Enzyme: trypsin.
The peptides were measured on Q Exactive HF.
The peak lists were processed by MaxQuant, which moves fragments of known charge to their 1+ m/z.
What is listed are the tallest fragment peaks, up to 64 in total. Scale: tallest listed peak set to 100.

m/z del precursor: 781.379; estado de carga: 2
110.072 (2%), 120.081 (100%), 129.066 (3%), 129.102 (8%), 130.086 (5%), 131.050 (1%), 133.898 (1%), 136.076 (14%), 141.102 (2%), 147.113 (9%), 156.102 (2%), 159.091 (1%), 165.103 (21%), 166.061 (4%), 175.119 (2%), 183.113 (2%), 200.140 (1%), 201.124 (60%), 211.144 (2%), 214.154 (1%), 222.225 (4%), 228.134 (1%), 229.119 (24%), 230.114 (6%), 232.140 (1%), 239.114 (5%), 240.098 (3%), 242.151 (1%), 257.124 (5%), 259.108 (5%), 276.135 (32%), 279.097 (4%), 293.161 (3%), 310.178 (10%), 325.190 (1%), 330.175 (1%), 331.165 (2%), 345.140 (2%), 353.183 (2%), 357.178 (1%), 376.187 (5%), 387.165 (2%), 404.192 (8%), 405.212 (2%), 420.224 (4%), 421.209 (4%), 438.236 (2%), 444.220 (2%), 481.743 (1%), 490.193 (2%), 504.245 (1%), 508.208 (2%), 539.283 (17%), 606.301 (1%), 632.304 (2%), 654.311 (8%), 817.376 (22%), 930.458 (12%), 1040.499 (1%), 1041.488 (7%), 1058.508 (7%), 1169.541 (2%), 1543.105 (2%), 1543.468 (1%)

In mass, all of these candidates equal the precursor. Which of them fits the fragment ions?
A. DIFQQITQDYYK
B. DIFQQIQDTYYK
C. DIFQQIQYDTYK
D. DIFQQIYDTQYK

Answer: D
Matched fragment ions of the b and y series: 9 for A, 9 for B, 9 for C and 12 for D.

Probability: 0.99
Peaks accounted for:
- immonium F, 120.081
- y1-H2O+, 129.102
- y1-NH3+, 130.086
- immonium Y, 136.076
- y1+, 147.113
- a2+, 201.124
- internal QI-CO, 214.154
- b2+, 229.119
- internal TQ, 230.114
- internal QI, 242.151
- internal QQ, 257.124
- internal FQ, 276.135
- internal YD, 279.097
- y2+, 310.178
- internal DTQ, 345.140
- b3+, 376.187
- internal FQQ, 404.192
- internal QIY, 405.212
- y3-H2O+, 420.224
- y3-NH3+, 421.209
- y3+, 438.236
- b4+, 504.245
- internal YDTQ, 508.208
- y4+, 539.283
- b5+, 632.304
- y5+, 654.311
- y6+, 817.376
- y7+, 930.458
- y8-H2O+, 1040.499
- y8-NH3+, 1041.488
- y8+, 1058.508
- y9-NH3+, 1169.541